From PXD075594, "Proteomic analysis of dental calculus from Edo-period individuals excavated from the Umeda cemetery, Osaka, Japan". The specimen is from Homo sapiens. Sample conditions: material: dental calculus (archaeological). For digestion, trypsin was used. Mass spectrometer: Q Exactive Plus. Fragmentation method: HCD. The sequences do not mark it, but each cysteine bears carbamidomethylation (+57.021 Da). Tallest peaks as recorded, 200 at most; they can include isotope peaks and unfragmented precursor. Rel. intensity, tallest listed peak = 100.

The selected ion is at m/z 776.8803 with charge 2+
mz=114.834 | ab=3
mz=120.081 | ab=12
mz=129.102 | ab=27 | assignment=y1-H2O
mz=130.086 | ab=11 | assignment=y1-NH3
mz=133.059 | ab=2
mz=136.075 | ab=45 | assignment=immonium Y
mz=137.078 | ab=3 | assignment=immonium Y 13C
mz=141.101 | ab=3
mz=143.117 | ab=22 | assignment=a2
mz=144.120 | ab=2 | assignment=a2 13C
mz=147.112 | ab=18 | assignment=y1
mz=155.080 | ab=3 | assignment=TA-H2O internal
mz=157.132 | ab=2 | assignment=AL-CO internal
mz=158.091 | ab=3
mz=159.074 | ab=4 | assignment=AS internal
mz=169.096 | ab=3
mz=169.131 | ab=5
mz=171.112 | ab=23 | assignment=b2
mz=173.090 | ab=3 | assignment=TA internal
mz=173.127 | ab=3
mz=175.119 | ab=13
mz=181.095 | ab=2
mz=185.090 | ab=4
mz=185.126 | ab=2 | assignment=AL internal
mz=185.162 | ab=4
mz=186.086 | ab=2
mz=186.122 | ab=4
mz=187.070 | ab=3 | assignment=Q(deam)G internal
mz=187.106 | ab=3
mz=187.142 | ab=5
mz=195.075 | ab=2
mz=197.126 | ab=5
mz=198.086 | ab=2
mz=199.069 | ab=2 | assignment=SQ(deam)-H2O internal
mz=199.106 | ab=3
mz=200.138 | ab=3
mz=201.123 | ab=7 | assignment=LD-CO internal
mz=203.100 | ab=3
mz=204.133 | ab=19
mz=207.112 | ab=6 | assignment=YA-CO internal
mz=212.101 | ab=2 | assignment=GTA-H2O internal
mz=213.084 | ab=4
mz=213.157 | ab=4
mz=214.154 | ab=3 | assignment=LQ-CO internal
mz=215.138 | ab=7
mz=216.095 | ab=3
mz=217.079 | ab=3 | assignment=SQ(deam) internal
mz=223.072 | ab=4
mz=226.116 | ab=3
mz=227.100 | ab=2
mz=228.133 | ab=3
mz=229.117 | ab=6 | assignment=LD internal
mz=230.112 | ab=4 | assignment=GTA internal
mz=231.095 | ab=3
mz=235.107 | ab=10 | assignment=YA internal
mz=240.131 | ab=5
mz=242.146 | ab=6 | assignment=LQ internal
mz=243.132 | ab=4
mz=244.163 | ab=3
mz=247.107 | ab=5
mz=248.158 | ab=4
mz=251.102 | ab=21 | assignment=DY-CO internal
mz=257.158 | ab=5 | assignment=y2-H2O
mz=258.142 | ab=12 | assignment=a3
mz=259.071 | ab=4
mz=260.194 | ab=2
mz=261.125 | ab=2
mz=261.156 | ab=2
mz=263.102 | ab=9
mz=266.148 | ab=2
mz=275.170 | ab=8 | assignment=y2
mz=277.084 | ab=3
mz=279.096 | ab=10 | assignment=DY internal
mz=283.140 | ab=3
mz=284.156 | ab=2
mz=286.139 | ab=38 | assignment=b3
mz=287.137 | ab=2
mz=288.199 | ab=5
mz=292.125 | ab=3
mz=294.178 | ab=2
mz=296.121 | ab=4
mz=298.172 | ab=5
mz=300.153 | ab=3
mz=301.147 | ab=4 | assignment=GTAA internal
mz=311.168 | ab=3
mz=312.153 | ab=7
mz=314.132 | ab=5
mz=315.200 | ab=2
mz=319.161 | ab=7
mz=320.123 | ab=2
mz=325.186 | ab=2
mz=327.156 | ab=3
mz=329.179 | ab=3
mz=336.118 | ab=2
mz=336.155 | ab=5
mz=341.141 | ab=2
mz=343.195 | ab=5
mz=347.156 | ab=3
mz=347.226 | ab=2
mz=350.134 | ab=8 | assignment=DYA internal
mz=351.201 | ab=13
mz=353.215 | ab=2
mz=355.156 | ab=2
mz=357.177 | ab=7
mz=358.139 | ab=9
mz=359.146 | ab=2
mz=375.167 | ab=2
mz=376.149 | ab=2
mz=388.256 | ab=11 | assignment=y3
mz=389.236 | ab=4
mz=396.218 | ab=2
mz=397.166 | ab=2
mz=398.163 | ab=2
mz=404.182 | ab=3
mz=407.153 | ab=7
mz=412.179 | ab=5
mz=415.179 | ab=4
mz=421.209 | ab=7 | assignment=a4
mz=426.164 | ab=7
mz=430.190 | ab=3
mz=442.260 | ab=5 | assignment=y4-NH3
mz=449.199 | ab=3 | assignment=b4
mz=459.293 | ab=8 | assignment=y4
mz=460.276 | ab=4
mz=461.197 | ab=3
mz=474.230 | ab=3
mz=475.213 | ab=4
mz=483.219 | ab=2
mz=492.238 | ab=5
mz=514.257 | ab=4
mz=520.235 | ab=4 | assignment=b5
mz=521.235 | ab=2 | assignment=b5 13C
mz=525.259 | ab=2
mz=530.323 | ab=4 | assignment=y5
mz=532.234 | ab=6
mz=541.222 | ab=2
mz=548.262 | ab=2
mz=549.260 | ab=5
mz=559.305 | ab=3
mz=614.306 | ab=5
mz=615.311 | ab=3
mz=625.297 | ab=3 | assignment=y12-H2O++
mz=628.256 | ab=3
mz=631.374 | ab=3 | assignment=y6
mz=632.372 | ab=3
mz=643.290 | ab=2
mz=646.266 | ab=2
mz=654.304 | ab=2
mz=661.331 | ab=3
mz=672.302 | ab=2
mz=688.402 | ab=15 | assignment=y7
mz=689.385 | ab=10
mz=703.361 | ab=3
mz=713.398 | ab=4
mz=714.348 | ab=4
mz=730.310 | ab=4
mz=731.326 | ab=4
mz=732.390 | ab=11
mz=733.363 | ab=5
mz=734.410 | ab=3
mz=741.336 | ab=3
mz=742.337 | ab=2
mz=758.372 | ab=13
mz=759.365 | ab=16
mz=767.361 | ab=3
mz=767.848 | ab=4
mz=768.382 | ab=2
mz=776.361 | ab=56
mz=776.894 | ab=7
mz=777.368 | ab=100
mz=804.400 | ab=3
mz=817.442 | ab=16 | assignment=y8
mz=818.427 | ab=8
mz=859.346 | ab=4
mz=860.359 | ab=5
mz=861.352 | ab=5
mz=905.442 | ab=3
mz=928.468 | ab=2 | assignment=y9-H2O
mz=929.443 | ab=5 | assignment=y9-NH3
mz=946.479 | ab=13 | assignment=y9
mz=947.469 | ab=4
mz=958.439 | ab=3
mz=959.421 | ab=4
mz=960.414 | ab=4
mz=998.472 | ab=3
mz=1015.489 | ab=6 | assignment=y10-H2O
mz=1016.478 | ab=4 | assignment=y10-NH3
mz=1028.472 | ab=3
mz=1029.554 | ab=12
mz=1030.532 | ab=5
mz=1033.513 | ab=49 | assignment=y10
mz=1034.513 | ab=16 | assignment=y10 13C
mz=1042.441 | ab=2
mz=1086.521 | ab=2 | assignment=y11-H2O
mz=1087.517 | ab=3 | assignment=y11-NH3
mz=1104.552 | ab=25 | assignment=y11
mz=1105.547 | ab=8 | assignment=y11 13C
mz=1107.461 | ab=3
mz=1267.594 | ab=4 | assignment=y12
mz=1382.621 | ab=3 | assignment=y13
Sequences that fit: {"GLDYASQ(deam)Q(deam)GTAALQK": "90%"}
Molecular formula: C66H105N17O26
Error: +2.8 ppm
Intensity explained: 42%
Bond coverage: 13 of 14
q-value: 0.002
Protein's organism: Homo sapiens
Precursor neutral mass: 1551.746 Da
Order taken from the database: G1-L2